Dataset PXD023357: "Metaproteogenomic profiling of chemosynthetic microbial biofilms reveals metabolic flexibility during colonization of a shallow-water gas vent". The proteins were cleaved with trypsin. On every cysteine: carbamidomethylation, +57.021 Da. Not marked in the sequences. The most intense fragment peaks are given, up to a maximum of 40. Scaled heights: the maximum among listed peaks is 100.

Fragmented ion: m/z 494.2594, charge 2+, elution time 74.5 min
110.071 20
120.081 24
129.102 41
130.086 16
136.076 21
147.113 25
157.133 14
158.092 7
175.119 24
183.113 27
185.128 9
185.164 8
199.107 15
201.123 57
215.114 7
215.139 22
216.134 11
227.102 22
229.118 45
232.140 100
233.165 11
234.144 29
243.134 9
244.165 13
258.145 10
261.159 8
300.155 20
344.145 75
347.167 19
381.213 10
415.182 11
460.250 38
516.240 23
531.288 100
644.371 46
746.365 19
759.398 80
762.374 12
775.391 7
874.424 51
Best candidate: LDDLALDGR
Posterior probability: 0.99
Alternatives: -
Modifications: none
Peak identities:
110.071 20 ?
120.081 24 ?
129.102 41 ?
130.086 16 ?
136.076 21 ?
147.113 25 ?
157.133 14 int LA-CO
158.092 7 y_1-NH3
175.119 24 y_1
183.113 27 ?
185.128 9 int LA
185.164 8 ?
199.107 15 ?
201.123 57 a_2
215.114 7 y_2-NH3
215.139 22 ?
216.134 11 ?
227.102 22 ?
229.118 45 b_2
232.140 100 y_2
233.165 11 ?
234.144 29 ?
243.134 9 ?
244.165 13 ?
258.145 10 ?
261.159 8 ?
300.155 20 int DLA
344.145 75 b_3
347.167 19 y_3
381.213 10 ?
415.182 11 int DDLA
460.250 38 y_4
516.240 23 ?
531.288 100 y_5
644.371 46 y_6
746.365 19 ?
759.398 80 y_7
762.374 12 ?
775.391 7 ?
874.424 51 y_8